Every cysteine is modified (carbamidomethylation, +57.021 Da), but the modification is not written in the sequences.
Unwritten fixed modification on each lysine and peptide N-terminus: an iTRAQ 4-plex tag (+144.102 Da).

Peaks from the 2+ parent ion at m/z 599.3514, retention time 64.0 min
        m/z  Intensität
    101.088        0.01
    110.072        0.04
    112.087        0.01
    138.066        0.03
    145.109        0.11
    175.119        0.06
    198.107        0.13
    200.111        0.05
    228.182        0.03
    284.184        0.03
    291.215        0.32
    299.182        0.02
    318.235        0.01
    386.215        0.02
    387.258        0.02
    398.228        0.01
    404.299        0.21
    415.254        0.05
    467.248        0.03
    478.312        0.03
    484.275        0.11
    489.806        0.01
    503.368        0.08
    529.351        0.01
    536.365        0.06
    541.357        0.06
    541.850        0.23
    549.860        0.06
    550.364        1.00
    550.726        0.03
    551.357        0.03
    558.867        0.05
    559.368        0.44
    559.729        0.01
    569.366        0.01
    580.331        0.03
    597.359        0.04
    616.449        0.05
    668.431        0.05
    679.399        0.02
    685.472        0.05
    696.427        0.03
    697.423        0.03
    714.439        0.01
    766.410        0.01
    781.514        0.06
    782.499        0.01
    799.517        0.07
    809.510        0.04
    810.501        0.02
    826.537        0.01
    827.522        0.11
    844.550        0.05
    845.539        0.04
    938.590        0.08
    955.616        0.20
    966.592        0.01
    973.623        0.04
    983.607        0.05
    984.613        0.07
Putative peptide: RNS(ph)LVLK [0.99]
Modified residues: phosphorylation on S3
Formula: C44[13C]6H93N14[15N]2O15P
Precursor error: -0.3 ppm
Explained intensity: 48%
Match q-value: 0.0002
Protein's organism: Mus musculus
Residues the ladder does not order: R1-N2
Annotation: 112.087 = immonium R-NH3; 145.109 = cleaved tag; 291.215 = y1; 299.182 = b4-H3PO4++; 387.258 = a2; 398.228 = b2-NH3; 404.299 = y2; 415.254 = b2; 484.275 = b3-H3PO4; 503.368 = y3; 550.364 = parent-H3PO4++; 597.359 = b4-H3PO4; 616.449 = y4; 685.472 = y5-H3PO4; 696.427 = b5-H3PO4; 799.517 = y6-H3PO4; 809.510 = b6-H3PO4

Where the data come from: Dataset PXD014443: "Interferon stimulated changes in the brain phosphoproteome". This sample is of Mus musculus origin. Sample details: material: primary astrocytes; extract: singly phosphorylated peptides; fraction: 2. The protease here was trypsin. MS used: Q Exactive.